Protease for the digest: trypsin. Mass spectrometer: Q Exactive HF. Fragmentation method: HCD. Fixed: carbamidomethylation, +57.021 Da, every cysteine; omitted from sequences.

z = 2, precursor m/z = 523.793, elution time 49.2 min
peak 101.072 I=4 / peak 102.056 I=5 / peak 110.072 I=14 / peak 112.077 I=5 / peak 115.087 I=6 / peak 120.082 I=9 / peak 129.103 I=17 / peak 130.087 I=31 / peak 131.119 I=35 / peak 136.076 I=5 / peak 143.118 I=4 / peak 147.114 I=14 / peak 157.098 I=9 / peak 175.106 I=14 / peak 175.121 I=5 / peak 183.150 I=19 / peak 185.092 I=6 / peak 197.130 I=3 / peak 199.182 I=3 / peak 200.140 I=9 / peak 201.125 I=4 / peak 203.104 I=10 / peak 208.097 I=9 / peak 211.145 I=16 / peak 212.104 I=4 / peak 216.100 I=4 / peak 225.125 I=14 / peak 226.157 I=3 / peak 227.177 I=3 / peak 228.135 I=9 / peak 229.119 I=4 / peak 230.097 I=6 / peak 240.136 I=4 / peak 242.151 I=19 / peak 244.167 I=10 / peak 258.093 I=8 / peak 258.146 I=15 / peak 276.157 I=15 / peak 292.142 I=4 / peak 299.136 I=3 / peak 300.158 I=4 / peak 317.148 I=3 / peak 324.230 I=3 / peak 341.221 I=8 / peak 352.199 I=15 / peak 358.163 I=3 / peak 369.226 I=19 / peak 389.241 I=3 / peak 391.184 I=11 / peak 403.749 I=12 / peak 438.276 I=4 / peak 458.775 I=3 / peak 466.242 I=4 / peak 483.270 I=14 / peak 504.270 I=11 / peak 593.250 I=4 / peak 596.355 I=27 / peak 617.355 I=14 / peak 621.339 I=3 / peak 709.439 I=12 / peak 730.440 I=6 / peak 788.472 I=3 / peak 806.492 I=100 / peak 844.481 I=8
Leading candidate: TTNILLDEK, 99%
Mods: none
Molecular formula: C45H79N11O17
Explained intensity: 29%
Bonds covered: 7 of 8
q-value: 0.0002
Annotated peaks:
y1 147.114
y2 276.157
y3 391.184
y4 504.270
y5 617.355
y6 730.440
y7 844.481
b2 203.104
b3 317.148
y1-18 129.103
y1-17 130.087
y2-18 258.146
b2-18 185.092
b3-18 299.136
a2 175.106
internal-NIL 341.221
internal-LDE 358.163
Imm-E 102.056